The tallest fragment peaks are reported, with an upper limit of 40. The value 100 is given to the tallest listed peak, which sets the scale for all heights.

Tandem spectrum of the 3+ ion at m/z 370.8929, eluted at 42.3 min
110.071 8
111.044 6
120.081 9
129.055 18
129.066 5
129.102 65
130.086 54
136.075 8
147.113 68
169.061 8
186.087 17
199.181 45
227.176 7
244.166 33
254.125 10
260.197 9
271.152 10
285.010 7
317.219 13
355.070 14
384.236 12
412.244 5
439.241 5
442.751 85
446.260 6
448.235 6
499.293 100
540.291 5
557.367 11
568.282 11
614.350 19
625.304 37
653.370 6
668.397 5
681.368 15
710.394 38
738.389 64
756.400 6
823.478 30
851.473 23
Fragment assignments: 147.113 is y1 | 260.197 is y2 | 317.219 is y3 | 446.260 is y4 | 614.350 is y6 | 442.751 is y8 2+ | 499.293 is y9 2+ | 227.176 is b2 | 851.473 is b8 | 129.102 is y1-H2O | 130.086 is y1-NH3 | 199.181 is a2 | 823.478 is a8 | 271.152 is internal NR | 384.236 is internal LNR | 439.241 is internal NRPA
Peptide candidates:
  LLNRPAEGLK	99%
Elemental formula: C49H87N15O14 | Mass error: +1.1 ppm | Explained intensity: 61% | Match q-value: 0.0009 | Neutral mass: 1109.657 Da | Order not shown by the fragments: N3-R4, P5-A6

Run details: The proteins had been digested by trypsin. Acquisition: HCD on Orbitrap Exploris 480.